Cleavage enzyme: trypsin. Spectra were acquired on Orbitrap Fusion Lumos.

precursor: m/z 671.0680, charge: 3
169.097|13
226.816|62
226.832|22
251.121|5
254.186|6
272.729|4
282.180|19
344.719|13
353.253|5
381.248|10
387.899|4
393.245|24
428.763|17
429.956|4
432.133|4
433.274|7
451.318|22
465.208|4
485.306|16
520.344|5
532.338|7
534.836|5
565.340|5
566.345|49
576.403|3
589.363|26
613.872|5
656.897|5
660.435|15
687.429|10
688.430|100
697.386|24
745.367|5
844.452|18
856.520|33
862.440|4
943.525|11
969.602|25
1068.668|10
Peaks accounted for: 451.32: y1; 566.35: y2; 697.39: y3; 844.45: y4; 943.53: y5; 433.27: b1; 532.34: b2; 589.36: b3; 688.43: b4; 856.52: b6; 969.60: b7; 1068.67: b8; 660.44: a4; 169.10: int. PA; 282.18: int. PAL; 381.25: int. VPAL
Top hit: [TMTpro]-QVGVPALVVFMN[Deamidated]K[TMTpro], probability 0.99
Mods: a TMTpro tag on the N-terminus, deamidation on N12 and a TMTpro tag on K13 | Chemical formula: C81[13C]14H157N17[15N]4O23S | Mass error: -0.6 ppm | Share of listed intensity explained: 62% | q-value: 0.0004 | Organism: Bdellovibrio bacteriovorus | Precursor neutral mass: 2010.182 Da